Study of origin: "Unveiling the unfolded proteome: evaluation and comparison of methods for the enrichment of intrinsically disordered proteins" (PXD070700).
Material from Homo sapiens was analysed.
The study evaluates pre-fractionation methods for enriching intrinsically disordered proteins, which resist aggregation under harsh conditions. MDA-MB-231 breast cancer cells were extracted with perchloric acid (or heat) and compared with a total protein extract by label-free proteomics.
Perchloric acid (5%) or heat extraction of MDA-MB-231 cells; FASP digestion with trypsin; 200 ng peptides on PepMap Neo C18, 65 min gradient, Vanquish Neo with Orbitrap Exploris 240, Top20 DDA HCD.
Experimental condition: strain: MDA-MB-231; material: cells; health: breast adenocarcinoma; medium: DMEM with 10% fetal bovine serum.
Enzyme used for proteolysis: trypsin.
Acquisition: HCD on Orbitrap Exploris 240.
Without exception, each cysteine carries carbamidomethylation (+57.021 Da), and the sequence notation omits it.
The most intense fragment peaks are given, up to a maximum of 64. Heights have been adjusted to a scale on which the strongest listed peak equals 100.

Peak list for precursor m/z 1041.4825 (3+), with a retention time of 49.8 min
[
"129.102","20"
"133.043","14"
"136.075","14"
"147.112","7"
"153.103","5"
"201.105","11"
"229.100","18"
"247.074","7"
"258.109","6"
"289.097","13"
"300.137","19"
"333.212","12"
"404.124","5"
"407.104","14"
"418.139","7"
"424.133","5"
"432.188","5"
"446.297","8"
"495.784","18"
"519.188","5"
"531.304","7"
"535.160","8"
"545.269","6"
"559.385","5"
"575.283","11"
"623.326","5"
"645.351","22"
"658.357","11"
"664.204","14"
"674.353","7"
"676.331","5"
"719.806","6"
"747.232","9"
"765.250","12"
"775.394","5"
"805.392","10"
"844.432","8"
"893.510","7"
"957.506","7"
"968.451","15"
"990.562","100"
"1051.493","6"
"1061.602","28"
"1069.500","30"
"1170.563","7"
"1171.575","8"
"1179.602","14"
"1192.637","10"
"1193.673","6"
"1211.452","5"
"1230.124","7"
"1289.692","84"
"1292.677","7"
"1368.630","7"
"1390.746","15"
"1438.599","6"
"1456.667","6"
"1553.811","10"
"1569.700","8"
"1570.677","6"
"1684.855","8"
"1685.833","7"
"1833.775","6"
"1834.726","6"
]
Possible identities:
* MDCQETPEGYKVMYTPMAPGNYLISVK: 99%
Mods: only the fixed ones
Molecular formula: C137H212N32O43S4
Monoisotopic mass: 3121.4269 Da
Mass error: -0.4 ppm
Explained intensity: 79%
Bonds covered: 18 of 26
Protein: Filamin-B (FLNB, O75369)
Location: 2429-2455
Species: Homo sapiens
Neutral mass: 3121.426 Da
Residues whose order the peaks leave open: M1-D2, P7-Y10, K11-V12, G20-Y22, S25-V26
Interpreted peaks:
- 129.102: y1-H2O
- 133.043: C(cam) immonium
- 136.075: Y immonium
- 147.112: y1
- 201.105: internal PM-CO
- 229.100: internal PM
- 247.074: b2
- 258.109: internal QE
- 289.097: internal CQ
- 300.137: internal PMA
- 333.212: y3
- 404.124: internal DCQ
- 407.104: b3
- 418.139: internal CQE
- 432.188: internal PGNY
- 446.297: y4
- 495.784: y9 2+
- 519.188: internal CQET
- 531.304: y10 2+
- 535.160: b4
- 545.269: internal PGNYL
- 559.385: y5
- 575.283: internal PEGYK
- 645.351: y12 2+
- 658.357: internal PGNYLI
- 664.204: b5
- 674.353: internal PEGYKV
- 719.806: b12 2+
- 747.232: b6-H2O
- 765.250: b6
- 893.510: y8
- 990.562: y9
- 1061.602: y10
- 1179.602: y21 2+
- 1192.637: y11
- 1211.452: b10
- 1230.124: y22 2+
- 1289.692: y12
- 1390.746: y13
- 1438.599: b12
- 1553.811: y14
- 1684.855: y15
- 1833.775: b15